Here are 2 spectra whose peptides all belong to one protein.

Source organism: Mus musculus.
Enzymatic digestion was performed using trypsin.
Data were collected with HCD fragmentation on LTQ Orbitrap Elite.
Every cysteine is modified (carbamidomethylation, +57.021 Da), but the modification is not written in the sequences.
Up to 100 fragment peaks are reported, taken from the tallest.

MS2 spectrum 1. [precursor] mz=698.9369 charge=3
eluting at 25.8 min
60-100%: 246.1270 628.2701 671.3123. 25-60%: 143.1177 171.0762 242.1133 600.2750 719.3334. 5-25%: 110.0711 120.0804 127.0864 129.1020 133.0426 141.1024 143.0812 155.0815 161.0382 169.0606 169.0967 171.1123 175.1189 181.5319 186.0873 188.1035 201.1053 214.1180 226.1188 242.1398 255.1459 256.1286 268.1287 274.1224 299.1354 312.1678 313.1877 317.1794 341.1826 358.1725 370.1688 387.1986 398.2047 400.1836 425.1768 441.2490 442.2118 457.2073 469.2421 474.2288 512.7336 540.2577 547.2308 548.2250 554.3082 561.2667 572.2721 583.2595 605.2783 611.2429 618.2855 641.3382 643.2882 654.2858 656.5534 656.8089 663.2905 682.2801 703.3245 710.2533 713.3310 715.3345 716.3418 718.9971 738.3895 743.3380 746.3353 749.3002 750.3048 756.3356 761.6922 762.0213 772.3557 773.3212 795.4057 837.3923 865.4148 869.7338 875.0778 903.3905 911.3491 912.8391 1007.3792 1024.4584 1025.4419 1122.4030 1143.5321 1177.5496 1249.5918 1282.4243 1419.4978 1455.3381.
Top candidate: CIPASFHCDEESDCPDR
How sure: 99%
Fragment annotation: {"110.07": "immonium H", "120.08": "immonium F", "133.04": "a1", "175.12": "y1", "246.13": "a2", "256.13": "int PAS", "274.12": "b2", "370.17": "y3-NH3", "387.20": "y3", "442.21": "b4", "540.26": "int PASFH", "547.23": "y4", "710.25": "y11 2+", "749.30": "y6", "911.35": "y15 2+", "1007.38": "y8", "1122.40": "y9", "1282.42": "y10", "1419.50": "y11"}

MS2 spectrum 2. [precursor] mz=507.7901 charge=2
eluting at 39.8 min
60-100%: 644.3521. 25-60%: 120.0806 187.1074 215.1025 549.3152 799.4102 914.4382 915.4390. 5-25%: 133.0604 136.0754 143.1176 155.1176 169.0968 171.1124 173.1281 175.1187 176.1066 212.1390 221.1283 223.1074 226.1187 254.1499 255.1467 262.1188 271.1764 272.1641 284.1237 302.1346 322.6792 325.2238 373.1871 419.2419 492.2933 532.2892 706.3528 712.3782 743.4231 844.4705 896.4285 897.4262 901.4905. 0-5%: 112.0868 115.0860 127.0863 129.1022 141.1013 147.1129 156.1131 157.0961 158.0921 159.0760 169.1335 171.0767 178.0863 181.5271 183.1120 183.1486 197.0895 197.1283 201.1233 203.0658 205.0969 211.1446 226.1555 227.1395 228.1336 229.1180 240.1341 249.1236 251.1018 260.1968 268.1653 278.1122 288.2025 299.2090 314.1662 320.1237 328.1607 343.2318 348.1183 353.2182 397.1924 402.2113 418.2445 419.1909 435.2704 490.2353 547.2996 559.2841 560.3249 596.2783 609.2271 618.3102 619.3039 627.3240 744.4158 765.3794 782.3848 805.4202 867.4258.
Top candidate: LGTVPQFPR
How sure: 99%
Fragment annotation: {"112.09": "immonium R-NH3", "120.08": "immonium F", "143.12": "a2", "158.09": "y1-NH3", "171.11": "b2", "175.12": "y1", "254.15": "b3-H2O", "255.15": "y2-NH3", "272.16": "b3", "314.17": "y5-NH3 2+", "322.68": "y5 2+", "353.22": "b4-H2O", "373.19": "int PQF", "402.21": "y3-NH3", "419.24": "y3", "547.30": "y4", "627.32": "y5-NH3", "644.35": "y5", "844.47": "y7", "901.49": "y8"}
Apparently also in the isolation window: VDSYGGFLR, 2+, precursor 507.26. Ions: b2 215.10, y2 288.20, b3 302.13, y3 435.27, y4 492.29, y5 549.32, y6 712.38, y7 799.41, y8 914.44

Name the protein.
Basement membrane-specific heparan sulfate proteoglycan core protein (Hspg2, Q05793).